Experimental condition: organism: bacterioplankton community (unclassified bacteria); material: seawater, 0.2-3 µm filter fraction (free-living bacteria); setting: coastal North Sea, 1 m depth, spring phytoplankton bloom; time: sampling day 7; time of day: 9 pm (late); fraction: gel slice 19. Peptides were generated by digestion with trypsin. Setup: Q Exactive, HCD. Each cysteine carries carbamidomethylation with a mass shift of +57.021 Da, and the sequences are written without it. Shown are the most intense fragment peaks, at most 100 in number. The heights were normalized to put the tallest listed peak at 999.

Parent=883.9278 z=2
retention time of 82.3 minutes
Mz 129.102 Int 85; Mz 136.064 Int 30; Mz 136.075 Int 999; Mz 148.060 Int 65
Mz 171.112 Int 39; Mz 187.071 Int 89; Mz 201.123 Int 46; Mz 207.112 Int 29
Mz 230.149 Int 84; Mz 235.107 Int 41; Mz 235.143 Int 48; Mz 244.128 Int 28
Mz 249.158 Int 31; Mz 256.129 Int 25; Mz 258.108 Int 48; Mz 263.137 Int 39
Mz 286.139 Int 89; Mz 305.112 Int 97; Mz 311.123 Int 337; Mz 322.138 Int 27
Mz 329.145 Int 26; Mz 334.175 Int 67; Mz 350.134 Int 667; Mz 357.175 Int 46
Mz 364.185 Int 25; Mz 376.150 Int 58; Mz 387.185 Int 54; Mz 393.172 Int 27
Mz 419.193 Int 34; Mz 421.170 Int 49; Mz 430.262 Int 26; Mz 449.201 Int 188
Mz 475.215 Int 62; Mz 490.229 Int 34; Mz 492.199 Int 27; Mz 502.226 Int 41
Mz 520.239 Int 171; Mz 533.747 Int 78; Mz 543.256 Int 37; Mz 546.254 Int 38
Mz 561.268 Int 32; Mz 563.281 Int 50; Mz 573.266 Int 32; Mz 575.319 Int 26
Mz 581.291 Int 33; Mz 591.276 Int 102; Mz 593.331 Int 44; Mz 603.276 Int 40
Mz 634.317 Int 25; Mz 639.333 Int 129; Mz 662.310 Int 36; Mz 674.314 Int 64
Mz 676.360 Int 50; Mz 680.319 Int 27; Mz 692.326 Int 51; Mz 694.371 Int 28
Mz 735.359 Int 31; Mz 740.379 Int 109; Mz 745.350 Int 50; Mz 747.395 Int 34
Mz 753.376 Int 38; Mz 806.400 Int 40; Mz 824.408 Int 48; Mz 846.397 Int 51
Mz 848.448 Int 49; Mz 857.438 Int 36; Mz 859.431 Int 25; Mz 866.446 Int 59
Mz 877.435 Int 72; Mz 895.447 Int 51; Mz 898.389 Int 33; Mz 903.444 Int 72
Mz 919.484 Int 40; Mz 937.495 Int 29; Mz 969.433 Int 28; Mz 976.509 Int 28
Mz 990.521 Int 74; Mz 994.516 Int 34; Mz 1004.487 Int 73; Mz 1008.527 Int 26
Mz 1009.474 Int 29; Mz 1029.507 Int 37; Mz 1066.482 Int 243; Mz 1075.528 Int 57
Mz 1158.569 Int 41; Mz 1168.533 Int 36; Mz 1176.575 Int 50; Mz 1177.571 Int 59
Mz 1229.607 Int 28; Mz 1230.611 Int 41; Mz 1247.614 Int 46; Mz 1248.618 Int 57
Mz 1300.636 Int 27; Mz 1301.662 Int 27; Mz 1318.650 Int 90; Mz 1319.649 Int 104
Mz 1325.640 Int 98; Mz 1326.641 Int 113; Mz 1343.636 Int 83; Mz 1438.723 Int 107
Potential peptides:
* DAYVAATATYTKSLYE [0.99]
Mods: none
Chemical formula: C80H119N17O28
Intensity explained: 66%
Precursor neutral mass: 1765.841 Da
Residues whose order the peaks leave open: D1-A2, K12-S13
Interpreted peaks:
136.075 → imm. Y
148.060 → y1
171.112 → internal-VA
187.071 → b2
201.123 → internal-SL
207.112 → internal-AY-CO
230.149 → internal-TK
235.107 → internal-AY
235.143 → internal-YV-CO
244.128 → internal-AAT
263.137 → internal-YV
311.123 → y2
322.138 → a3
334.175 → internal-AYV
350.134 → b3
364.185 → internal-SLY
430.262 → internal-TKSL
449.201 → b4
502.226 → b5-H2O
520.239 → b5
563.281 → a6
573.266 → b6-H2O
591.276 → b6
639.333 → y5
674.314 → b7-H2O
692.326 → b7
740.379 → y6
745.350 → b8-H2O
846.397 → b9-H2O
903.444 → y7
1004.487 → y8
1075.528 → y9
1158.569 → y10-H2O
1176.575 → y10
1177.571 → y10 13C
1229.607 → y11-H2O
1230.611 → y11-H2O 13C
1247.614 → y11
1248.618 → y11 13C
1300.636 → y12-H2O
1318.650 → y12
1319.649 → y12 13C
1325.640 → b13-H2O
1326.641 → b13-H2O 13C
1343.636 → b13
1438.723 → b14-H2O